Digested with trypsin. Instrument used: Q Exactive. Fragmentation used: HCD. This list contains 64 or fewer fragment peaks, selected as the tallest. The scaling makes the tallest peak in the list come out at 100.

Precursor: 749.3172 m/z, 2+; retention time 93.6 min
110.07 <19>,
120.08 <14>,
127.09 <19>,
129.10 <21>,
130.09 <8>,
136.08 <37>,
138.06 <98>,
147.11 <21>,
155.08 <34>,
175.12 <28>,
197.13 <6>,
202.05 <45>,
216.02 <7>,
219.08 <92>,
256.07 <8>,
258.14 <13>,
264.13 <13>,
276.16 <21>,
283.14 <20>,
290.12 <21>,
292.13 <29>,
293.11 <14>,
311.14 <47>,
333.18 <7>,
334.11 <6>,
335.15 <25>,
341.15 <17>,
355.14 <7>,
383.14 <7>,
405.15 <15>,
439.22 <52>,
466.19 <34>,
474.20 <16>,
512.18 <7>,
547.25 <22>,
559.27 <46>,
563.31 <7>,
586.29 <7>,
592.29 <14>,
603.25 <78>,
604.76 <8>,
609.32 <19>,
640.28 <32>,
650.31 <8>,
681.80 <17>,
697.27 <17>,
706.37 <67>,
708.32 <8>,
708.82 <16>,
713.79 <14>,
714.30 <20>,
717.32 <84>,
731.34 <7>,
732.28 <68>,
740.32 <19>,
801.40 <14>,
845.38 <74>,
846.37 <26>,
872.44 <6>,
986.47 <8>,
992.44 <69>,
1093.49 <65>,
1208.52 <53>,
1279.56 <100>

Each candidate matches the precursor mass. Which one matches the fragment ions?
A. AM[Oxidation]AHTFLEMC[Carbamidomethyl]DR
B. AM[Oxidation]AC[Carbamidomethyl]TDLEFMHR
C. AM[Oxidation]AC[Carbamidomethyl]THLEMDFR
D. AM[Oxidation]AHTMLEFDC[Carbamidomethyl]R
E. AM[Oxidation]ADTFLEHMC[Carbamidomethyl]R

AM[Oxidation]ADTFLEHMC[Carbamidomethyl]R, listed as E. Compare the matched b and y ions: 8 for A, 8 for B, 8 for C, 9 for D and 17 for E.

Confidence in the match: 99%
Assigned peaks: 1279.56 (y10) | 219.08 (b2) | 717.32 (parent-CH4SO^2) | 603.25 (y4) | 845.38 (y6) | 992.44 (y7) | 732.28 (y5) | 1093.49 (y8) | 1208.52 (y9) | 466.19 (y3) | 155.08 (b2-CH4SO) | 640.28 (y10^2) | 175.12 (y1) | 335.15 (y2) | 547.25 (y8^2) | 290.12 (b3) | 714.30 (y11^2 M+1) | 110.07 (Imm-H) | 740.32 (parent-H2O^2) | 341.15 (b4-CH4SO) | 681.80 (y11-CH4SO^2) | 405.15 (b4) | 120.08 (Imm-F) | 713.79 (y11^2) | 604.76 (y9^2) | 334.11 (M[Oxidation]AD internal)